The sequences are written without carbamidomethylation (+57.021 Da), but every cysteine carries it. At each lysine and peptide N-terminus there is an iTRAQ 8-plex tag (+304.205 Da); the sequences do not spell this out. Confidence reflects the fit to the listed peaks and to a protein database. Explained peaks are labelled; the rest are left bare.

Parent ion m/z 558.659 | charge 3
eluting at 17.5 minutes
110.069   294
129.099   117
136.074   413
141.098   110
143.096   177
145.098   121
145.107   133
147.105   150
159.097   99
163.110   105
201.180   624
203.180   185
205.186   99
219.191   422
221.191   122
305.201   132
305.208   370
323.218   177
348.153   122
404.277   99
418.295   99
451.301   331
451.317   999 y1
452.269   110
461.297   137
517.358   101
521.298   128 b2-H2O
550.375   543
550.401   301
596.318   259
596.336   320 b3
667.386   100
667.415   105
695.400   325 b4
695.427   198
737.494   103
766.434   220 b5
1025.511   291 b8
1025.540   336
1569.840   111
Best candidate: FSGVASDGVVK 99%
Modifications: only the fixed ones
Calculated mass: 1672.9609 Da
Share of listed intensity explained: 25%
Bond coverage: 5 of 10
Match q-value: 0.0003
From protein: Heme-binding-like protein (Ahy_A02g006935, A0A445EBP2)
Location: 153-163
Neutral mass: 1672.955 Da

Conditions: The sample material stems from Arachis hypogaea. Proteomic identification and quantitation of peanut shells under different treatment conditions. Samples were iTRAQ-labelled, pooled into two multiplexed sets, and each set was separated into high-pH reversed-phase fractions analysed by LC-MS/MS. Experimental condition: run type: fraction series; material: shell; extract: high-pH reversed-phase peptide fraction; itraq channels: mixed treatment conditions. The digestion used trypsin. These spectra were measured on TripleTOF 5600.